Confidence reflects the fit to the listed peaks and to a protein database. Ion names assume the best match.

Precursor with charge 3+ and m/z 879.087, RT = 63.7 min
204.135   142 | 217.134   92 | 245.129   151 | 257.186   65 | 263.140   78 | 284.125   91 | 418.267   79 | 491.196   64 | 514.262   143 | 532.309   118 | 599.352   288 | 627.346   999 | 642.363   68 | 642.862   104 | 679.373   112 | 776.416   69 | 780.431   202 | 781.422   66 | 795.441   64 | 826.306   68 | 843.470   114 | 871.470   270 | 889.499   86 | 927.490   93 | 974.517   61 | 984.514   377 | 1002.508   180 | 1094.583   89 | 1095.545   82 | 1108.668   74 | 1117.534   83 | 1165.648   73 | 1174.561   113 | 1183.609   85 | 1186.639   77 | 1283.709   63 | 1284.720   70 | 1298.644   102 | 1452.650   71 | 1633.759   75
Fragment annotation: y2 +GK at 204.135 | y4 +TL at 418.267 | y5 +N at 532.309 | y6 +F at 679.373 | y7 +T at 780.431 | y8 +F at 927.490 | y9 +G at 984.514 | y11 +AQ at 1183.609 | y12 +D at 1298.644 | y15 +DGY at 1633.759 | b4 at 514.262 | b5 +L at 627.346 | b7 +PF at 871.470 | b8 +M at 1002.508 | b9 +D at 1117.534 | b10 +G at 1174.561 | b12 +YD at 1452.650 | y10-NH3 at 1095.545 | a5 at 599.352 | a7 at 843.470 | a8 at 974.517 | int. PF-CO at 217.134 | int. PF at 245.129 | int. PFMD at 491.196
Best candidate: RDELLPFMDGYDAQGFTFNTLGK
Confidence: very high, 99%
Elemental formula: C119H175N29O37S
Share of listed intensity explained: 77%
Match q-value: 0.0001
Measured neutral mass: 2634.239 Da
Stretches of unproven order: R1-L4, P6-F7, A13-Q14, T20-L21, G22-K23

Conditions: The specimen is from Myxococcus xanthus DK 1622. Digestion enzyme: trypsin. The mass spectrometer used for acquisition was Q Exactive.